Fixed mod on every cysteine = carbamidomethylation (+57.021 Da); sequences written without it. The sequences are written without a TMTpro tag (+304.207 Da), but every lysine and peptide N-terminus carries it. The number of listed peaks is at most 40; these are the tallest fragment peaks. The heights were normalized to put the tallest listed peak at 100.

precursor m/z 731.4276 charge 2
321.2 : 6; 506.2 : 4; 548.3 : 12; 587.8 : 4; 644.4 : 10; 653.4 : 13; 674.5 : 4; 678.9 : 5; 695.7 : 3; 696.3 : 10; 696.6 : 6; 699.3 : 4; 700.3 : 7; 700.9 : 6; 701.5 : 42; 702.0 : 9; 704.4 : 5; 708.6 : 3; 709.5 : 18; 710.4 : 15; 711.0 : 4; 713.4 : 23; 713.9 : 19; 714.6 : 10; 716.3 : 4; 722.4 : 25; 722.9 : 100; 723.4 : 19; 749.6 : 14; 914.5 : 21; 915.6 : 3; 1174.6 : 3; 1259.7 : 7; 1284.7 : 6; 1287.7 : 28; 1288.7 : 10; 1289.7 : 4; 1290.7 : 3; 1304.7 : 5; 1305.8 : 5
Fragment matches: 914.5 -> y8, 548.3 -> b2 +SR, 1174.6 -> b8, 587.8 -> b8²⁺, 1287.7 -> b9 +L, 644.4 -> b9²⁺, 1259.7 -> a9, 722.9 -> prec-H2O²⁺, 915.6 -> y8 isotope, 1288.7 -> b9 isotope
Best hit: SRPQVSNTLR
ID confidence: good, 90%
Mods: only the fixed ones
Theoretical neutral mass: 1460.8384 Da
Precursor mass error: +1.5 ppm
Explained intensity: 40%
Backbone bonds with an ion: 3 of 9
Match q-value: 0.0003

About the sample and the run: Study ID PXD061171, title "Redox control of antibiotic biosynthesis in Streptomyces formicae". The material is from Streptomyces formicae. The protein sample was treated with trypsin for digestion. The spectra come from Orbitrap Eclipse, and fragmentation was by CID. Fragment m/z values are accurate only to about 0.5.